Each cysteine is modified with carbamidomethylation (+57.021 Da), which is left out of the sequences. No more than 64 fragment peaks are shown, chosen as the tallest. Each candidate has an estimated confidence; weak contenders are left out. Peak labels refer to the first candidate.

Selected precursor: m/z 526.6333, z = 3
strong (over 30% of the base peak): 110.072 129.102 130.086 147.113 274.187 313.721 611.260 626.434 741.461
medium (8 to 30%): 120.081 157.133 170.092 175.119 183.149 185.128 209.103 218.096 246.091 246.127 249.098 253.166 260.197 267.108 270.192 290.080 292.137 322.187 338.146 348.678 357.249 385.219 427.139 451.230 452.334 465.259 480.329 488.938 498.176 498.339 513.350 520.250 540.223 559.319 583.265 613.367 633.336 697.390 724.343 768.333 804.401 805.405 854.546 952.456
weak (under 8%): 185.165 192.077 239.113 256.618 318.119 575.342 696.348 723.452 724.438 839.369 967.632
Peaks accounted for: 147.11 [y1 +K] | 260.20 [y2 +L] | 357.25 [y3 +P] | 513.35 [y4 +R] | 626.43 [y5 +I] | 313.72 [y5++] | 741.46 [y6 +D] | 854.55 [y7 +I] | 967.63 [y8 +I] | 697.39 [y11++ +HEC] | 465.26 [y11+++] | 488.94 [y12+++ +A] | 185.13 [b2 +IA] | 322.19 [b3 +H] | 451.23 [b4 +E] | 611.26 [b5 +C] | 724.34 [b6 +I] | 952.46 [b8 +ID] | 129.10 [y1-H2O] | 130.09 [y1-NH3] | 723.45 [y6-H2O] | 724.44 [y6-NH3] | 157.13 [a2] | 583.27 [a5] | 696.35 [a6] | 209.10 [AH internal] | 239.11 [HE-CO internal] | 249.10 [HE-H2O internal] | 267.11 [HE internal] | 270.19 [IR internal] | 290.08 [EC internal] | 338.15 [AHE internal] | 385.22 [DIR internal] | 427.14 [HEC internal] | 480.33 [IRPL internal] | 498.18 [AHEC internal] | 540.22 [HECI internal] | 110.07 [imm. H]
Peptide call: IAHECIIDIRPLK
Match probability: 0.99
PTMs: only the fixed ones
Precursor mass error: +1.4 ppm
Explained intensity: 71%
Bond coverage: 12 of 12
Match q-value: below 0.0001
Species: Aliivibrio salmonicida
Order taken from the database: none

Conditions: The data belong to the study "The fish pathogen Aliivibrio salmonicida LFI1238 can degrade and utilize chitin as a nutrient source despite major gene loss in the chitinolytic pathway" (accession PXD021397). The biological source of the sample is Aliivibrio salmonicida LFI1238. Experimental condition: strain: LFI1238; medium: minimal medium with 1% beta-chitin as sole carbon source; time: mid-exponential phase. Proteins were subjected to digestion with trypsin. Mass spectrometer Q Exactive, fragmentation HCD.